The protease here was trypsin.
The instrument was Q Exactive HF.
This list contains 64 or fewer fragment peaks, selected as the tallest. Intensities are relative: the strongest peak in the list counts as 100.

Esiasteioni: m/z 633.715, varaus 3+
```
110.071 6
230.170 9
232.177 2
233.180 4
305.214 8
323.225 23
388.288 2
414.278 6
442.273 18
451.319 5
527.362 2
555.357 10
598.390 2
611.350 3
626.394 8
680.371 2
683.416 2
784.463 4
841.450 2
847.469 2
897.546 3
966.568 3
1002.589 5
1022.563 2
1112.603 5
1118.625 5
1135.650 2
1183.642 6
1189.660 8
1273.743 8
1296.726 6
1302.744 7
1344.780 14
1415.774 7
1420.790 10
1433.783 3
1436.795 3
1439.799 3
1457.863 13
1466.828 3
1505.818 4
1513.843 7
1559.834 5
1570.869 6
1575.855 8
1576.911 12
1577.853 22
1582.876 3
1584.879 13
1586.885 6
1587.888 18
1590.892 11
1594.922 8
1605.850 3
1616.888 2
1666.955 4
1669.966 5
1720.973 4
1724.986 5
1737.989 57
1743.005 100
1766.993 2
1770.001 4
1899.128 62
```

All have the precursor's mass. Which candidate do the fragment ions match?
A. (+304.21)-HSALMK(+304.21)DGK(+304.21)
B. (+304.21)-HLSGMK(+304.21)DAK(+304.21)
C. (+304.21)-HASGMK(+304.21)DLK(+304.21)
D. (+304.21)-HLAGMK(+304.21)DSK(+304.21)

D
The b and y ions that match come to 3 for A, 5 for B, 3 for C and 8 for D.

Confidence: 0.99
Fragment ions: Imm-H at 110.071, whole tag at 305.214, a1 at 414.278, b1 at 442.273, y1 at 451.319, a2 at 527.362, b2 at 555.357, b3 at 626.394, b4 at 683.416, y6 at 1273.743, y7 at 1344.780, y8 at 1457.863, precursor at 1899.128